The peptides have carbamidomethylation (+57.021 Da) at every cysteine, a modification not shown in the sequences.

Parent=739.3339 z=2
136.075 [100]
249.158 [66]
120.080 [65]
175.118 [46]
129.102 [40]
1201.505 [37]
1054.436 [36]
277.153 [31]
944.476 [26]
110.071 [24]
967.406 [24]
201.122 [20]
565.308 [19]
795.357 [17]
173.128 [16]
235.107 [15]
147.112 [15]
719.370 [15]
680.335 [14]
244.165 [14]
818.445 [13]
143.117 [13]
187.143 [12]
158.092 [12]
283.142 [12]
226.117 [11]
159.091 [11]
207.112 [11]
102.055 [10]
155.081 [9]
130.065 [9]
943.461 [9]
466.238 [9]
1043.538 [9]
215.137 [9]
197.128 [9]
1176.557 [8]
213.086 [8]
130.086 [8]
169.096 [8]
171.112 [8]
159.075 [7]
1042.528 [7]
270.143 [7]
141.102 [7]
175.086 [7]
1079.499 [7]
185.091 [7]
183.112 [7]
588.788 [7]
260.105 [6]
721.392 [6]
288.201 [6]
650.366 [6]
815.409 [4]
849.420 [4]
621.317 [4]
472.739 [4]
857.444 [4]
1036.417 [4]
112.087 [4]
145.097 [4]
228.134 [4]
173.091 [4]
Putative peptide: IYFSGDDDVYQR
Estimated confidence: very high, 99%
Alternative assignments: nothing close
Modifications: none
Calculated mass: 1476.6521 Da
Share of listed intensity explained: 52%
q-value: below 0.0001
Taxon: Phaeodactylum tricornutum
Observed mass: 1476.653 Da
Stretches of unproven order: I1-Y2, G5-D6, Y10-Q11
Peak annotations:
136.075 [100] immonium Y
249.158 [66] a2
120.080 [65] immonium F
175.118 [46] y1
129.102 [40] ?
1201.505 [37] y10
1054.436 [36] y9
277.153 [31] b2
944.476 [26] ?
110.071 [24] ?
967.406 [24] y8
201.122 [20] ?
565.308 [19] y4
795.357 [17] y6
173.128 [16] ?
235.107 [15] int FS
147.112 [15] ?
719.370 [15] ?
680.335 [14] y5
244.165 [14] ?
818.445 [13] ?
143.117 [13] ?
187.143 [12] ?
158.092 [12] y1-NH3
283.142 [12] ?
226.117 [11] ?
159.091 [11] ?
207.112 [11] int FS-CO
102.055 [10] ?
155.081 [9] ?
130.065 [9] ?
943.461 [9] ?
466.238 [9] y3
1043.538 [9] ?
215.137 [9] ?
197.128 [9] ?
1176.557 [8] ?
213.086 [8] ?
130.086 [8] ?
169.096 [8] ?
171.112 [8] ?
159.075 [7] ?
1042.528 [7] ?
270.143 [7] ?
141.102 [7] ?
175.086 [7] ?
1079.499 [7] ?
185.091 [7] ?
183.112 [7] ?
588.788 [7] ?
260.105 [6] ?
721.392 [6] ?
288.201 [6] ?
650.366 [6] ?
815.409 [4] ?
849.420 [4] ?
621.317 [4] ?
472.739 [4] ?
857.444 [4] ?
1036.417 [4] ?
112.087 [4] immonium R-NH3
145.097 [4] ?
228.134 [4] ?
173.091 [4] ?

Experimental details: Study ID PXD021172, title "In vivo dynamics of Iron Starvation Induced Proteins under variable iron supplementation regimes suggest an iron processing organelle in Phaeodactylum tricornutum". The sample originates from Phaeodactylum tricornutum. Sample conditions: material: cells. Proteins were proteolysed with trypsin. The experiment used Q Exactive Plus as its mass spectrometer.